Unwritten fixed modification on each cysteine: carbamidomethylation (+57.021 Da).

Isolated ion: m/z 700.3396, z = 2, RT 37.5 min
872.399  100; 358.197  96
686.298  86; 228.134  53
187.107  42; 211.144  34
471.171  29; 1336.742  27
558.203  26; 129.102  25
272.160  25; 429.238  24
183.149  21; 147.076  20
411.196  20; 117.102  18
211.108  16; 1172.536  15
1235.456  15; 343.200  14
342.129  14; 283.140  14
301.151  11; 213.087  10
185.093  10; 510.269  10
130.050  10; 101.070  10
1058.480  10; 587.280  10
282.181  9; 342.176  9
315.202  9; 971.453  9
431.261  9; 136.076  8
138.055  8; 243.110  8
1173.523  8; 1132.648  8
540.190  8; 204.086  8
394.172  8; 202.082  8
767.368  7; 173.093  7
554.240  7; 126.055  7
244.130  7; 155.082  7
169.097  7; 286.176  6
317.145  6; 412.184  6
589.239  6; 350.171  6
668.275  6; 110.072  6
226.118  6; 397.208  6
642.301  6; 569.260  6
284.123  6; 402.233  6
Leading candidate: VQNSVPDEESKPA
Estimated confidence: 0.99
PTMs: none; Formula: C58H94N16O24; Calculated mass: 1398.6627 Da; Matched intensity: 47%; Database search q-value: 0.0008; Protein match: Caldesmon 1 (Cald1, E9QA15); Measured neutral mass: 1398.665 Da
Fragment annotation: imm. Q at 101.070; y2-H2O at 169.097; y2 at 187.107; b2-NH3 at 211.108; b2 at 228.134; int NSV-H2O at 283.140; int NSV at 301.151; y3 at 315.202; int PDE at 342.129; b3 at 342.176; y4 at 402.233; b4-H2O at 411.196; b4-NH3 at 412.184; int PDEE at 471.171; b5-H2O at 510.269; int PDEES at 558.203; y6-H2O at 642.301; int PDEESK at 686.298; y8 at 872.399; y9 at 971.453; y11 at 1172.536

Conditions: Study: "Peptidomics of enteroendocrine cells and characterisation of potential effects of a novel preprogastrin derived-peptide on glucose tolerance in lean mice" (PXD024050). Species: Mus musculus. There was no protease digestion in this experiment. The data come from Q Exactive.